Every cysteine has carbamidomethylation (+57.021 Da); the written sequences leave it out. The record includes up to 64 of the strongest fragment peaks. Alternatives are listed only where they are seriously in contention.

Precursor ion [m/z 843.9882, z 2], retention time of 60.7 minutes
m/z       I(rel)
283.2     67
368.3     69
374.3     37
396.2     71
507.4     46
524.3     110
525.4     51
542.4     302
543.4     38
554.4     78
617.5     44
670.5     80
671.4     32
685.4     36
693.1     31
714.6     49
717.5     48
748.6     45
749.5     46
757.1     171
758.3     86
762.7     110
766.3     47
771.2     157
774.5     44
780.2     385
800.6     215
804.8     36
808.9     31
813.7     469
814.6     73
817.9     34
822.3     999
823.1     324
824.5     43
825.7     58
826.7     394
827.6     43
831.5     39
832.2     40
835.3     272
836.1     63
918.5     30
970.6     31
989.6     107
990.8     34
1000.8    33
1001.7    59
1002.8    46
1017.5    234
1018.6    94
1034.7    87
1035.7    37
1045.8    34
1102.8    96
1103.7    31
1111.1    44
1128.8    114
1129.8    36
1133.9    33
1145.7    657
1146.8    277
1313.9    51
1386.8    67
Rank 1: [Carbamyl]-LRIQYGGSVKPANIK (moderate, 70%)
Interpreted peaks: 1145.7: b10, 542.4: y5, 1146.8: b10 iso1, 835.3: precursor-H2O++, 1017.5: b9, 757.1: y14-H2O++, 771.2: b14++, 524.3: y5-H2O, 989.6: a9, 1018.6: b9 iso1, 670.5: y6, 554.4: b4, 1313.9: b12, 717.5: b5, 774.5: b6, 831.5: b7, 543.4: y5 iso1, 374.3: y3, 671.4: y6 iso1, 970.6: y10, 918.5: b8

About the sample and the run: The sample originates from Bacillus subtilis subsp. subtilis str. 168. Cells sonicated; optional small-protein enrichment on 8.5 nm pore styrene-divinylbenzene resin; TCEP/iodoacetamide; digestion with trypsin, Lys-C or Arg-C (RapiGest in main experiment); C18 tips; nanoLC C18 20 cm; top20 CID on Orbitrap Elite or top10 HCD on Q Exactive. The sample: strain: 168 trp+; material: cells; extract: Lys-C digest; method: LTQ Orbitrap Elite, CID. Peptides were produced with trypsin as the protease. The data were collected using CID fragmentation. Low-resolution MS/MS; allow 0.5 m/z on fragment masses.